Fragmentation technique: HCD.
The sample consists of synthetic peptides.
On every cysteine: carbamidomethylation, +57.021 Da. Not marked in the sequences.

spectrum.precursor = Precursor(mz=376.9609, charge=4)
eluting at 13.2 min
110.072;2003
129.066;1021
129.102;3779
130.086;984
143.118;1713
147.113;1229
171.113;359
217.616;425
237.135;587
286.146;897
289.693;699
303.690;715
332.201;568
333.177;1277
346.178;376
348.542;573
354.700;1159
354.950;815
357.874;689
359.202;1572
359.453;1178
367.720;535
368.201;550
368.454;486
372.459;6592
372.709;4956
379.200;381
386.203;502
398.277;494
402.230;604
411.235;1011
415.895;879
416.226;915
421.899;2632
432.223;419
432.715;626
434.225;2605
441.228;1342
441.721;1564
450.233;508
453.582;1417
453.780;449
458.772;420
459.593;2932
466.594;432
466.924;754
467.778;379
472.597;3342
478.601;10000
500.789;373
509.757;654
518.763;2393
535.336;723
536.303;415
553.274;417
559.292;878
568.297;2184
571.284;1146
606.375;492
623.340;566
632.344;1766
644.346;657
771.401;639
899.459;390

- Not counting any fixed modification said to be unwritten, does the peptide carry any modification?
  None to report.

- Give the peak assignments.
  {"y1": 147.113, "y3": 333.177, "y4": 434.225, "y4 2+": 217.616, "y5": 571.284, "y5 2+": 286.146, "y7": 771.401, "y7 2+": 386.203, "y8": 899.459, "y8 2+": 450.233, "y9 2+": 518.763, "y9 3+": 346.178, "y10 2+": 568.297, "y10 3+": 379.200, "y11 2+": 632.344, "y11 3+": 421.899, "y12 3+": 459.593, "y13 3+": 478.601, "b2": 129.066, "b6": 606.375, "b6 2+": 303.690, "b7 2+": 367.720, "b8 2+": 411.235, "b9 2+": 467.778, "b10 2+": 536.303, "b10 3+": 357.874, "b13 3+": 453.582, "y1-H2O": 129.102, "y1-NH3": 130.086, "y5-H2O": 553.274, "y8-H2O 2+": 441.228, "y8-NH3 2+": 441.721, "y9-H2O 2+": 509.757, "y10-H2O 2+": 559.292, "y11-H2O 2+": 623.340, "b7-NH3 2+": 359.202, "b8-H2O 2+": 402.230, "b9-H2O 2+": 458.772, "parent-H2O 4+": 372.459, "parent-NH3 4+": 372.709, "internal GL-CO": 143.118, "internal GL": 171.113, "internal VH": 237.135, "internal GLKV": 398.277, "imm(H)": 110.072}

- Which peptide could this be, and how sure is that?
  1. AGLKVHQSIHTGEK (confidence 0.99)

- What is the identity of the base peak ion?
  The identity of the m/z 478.601 peak is y13 3+: the last 13 residues (GLKVHQSIHTGEK), charge 3+.